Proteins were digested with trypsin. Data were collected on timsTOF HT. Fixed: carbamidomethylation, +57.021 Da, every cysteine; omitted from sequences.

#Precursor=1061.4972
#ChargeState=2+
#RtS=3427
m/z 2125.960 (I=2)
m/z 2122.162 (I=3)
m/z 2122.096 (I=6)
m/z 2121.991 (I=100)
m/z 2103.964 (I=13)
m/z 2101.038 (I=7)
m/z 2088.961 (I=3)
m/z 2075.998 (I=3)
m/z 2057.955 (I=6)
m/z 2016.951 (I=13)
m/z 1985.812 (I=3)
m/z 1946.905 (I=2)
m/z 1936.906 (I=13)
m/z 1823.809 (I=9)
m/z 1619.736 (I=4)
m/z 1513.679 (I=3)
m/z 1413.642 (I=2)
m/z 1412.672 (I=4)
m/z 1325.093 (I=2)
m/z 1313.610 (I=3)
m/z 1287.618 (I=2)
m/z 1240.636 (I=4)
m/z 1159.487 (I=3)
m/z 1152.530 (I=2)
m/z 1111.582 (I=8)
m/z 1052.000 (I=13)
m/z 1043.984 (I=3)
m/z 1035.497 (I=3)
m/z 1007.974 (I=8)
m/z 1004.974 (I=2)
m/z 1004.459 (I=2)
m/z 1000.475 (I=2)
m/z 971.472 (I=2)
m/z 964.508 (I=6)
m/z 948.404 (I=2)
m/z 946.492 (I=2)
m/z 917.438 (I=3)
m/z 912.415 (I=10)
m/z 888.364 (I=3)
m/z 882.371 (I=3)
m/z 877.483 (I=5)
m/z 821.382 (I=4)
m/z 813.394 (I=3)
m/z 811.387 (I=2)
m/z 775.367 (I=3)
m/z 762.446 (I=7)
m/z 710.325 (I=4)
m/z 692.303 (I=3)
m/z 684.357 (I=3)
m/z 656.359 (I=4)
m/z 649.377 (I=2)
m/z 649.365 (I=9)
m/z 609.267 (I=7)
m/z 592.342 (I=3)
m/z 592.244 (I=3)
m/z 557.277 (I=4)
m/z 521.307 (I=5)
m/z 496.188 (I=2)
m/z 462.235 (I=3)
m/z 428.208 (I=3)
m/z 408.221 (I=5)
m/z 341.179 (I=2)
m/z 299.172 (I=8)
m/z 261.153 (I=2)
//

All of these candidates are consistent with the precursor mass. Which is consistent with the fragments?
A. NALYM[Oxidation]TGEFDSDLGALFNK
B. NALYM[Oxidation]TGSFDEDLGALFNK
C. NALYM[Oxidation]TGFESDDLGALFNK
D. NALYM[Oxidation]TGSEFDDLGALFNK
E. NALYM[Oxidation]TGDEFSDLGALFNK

E. Totals of matched b and y ions: 17 for A, 16 for B, 16 for C, 16 for D and 20 for E.

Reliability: confident, 99%
Peak assignments: 261.153 (y2) | 408.221 (y3) | 521.307 (y4) | 592.342 (y5) | 649.365 (y6) | 762.446 (y7) | 877.483 (y8) | 964.508 (y9) | 1111.582 (y10) | 1240.636 (y11) | 1412.672 (y13) | 1823.809 (y16) | 912.415 (y16++) | 1936.906 (y17) | 1004.459 (y18++) | 299.172 (b3) | 462.235 (b4) | 609.267 (b5) | 710.325 (b6) | 882.371 (b8) | 946.492 (y9-H2O) | 592.244 (b5-NH3) | 692.303 (b6-H2O) | 2121.991 (precursor)